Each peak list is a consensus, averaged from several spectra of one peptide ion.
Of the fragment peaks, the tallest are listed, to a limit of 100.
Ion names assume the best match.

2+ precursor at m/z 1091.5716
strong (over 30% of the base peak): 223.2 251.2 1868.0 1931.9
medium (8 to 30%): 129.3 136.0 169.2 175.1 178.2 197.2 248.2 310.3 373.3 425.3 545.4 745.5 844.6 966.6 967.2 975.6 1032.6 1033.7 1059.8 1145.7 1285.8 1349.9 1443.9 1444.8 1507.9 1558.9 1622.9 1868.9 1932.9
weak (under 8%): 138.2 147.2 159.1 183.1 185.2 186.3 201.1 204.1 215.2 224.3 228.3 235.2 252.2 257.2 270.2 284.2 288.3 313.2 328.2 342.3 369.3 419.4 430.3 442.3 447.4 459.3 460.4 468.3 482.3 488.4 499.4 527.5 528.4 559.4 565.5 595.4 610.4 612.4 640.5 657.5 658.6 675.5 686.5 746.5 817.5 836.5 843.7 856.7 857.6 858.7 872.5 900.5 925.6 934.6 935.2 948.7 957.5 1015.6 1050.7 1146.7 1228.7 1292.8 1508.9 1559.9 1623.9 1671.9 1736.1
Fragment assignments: y1 +R (175.1) | y3 +VV (373.3) | y4 +D (488.4) | y5 +G (545.4) | y6 +I (658.6) | y7 +S (745.5) | y8 +V (844.6) | y9 +M (975.6) | y10 +G (1032.6) | y11 +L (1145.7) | y12 +M[Oxidation] (1292.8) | y13 +G (1349.9) | y15 +GT (1507.9) | y16 +D (1622.9) | y19 +PVI (1931.9) | y19^2 (966.6) | b2 +HI (251.2) | b4 +PV (447.4) | b6 +ID (675.5) | y2-NH3 (257.2) | y5-H2O (527.5) | y6-H2O (640.5) | y10-NH3 (1015.6) | b4-NH3 (430.3) | b6-H2O (657.5) | b9-H2O (872.5) | a2 (223.2) | a4 (419.4) | y7 M+1 (746.5) | y10 M+1 (1033.7) | y11 M+1 (1146.7) | y15 M+1 (1508.9) | y16 M+1 (1623.9) | y19 M+1 (1932.9)
Likeliest peptide: HIPVIDGTGM[Oxidation]LGMVSIGDVVR
Assignment confidence: 99%
Formula: C94H160N26O29S2
Order not shown by the fragments: H1-I2, P3-V4, G7-T8

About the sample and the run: The analysed material came from Zea mays. Fragmented using HCD. The fragment scans are low resolution (about ±0.5 m/z).